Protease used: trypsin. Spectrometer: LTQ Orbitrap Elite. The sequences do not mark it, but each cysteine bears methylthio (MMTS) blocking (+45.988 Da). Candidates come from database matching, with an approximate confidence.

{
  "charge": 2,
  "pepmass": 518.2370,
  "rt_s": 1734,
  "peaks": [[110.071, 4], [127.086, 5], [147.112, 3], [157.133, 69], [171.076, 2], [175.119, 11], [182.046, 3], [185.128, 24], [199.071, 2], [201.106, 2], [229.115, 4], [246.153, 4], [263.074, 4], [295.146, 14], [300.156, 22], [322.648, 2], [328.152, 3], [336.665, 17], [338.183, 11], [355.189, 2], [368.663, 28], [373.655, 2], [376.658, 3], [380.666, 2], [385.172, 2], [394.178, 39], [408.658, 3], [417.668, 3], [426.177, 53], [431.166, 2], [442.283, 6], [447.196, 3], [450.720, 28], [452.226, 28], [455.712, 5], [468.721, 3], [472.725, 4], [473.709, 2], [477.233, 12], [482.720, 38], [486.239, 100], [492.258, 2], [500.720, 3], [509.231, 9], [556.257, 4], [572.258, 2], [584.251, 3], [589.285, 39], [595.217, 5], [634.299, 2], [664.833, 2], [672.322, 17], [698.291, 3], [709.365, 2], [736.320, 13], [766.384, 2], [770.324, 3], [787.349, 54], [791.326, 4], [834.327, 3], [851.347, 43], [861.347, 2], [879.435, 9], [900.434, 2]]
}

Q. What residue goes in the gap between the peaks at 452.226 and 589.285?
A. Delta = 137.059; match: histidine (H) (residue mass 137.059).

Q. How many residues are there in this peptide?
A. It has 8 residues.

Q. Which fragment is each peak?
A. 110.071 = immonium H | 157.133 = a2 | 175.119 = y1 | 185.128 = b2 | 295.146 = y4++ | 300.156 = b3 | 336.665 = y5-CH4SO++ | 338.183 = y2 | 368.663 = y5++ | 394.178 = y6-CH4SO++ | 417.668 = y6-NH3++ | 426.177 = y6++ | 447.196 = b4 | 450.720 = y7-CH4SO++ | 452.226 = y3 | 473.709 = y7-H2O++ | 482.720 = y7++ | 486.239 = parent-CH4SO++ | 509.231 = parent-H2O++ | 556.257 = a5 | 572.258 = y4-NH3 | 584.251 = b5 | 589.285 = y4 | 634.299 = b6-CH4SO | 672.322 = y5-CH4SO | 698.291 = b6 | 736.320 = y5 | 787.349 = y6-CH4SO | 834.327 = y6-NH3 | 851.347 = y6 | 900.434 = y7-CH4SO

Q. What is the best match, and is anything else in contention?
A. ALDM[Oxidation]HNYR (probable); else AIDM[Oxidation]HNYR (outside chance)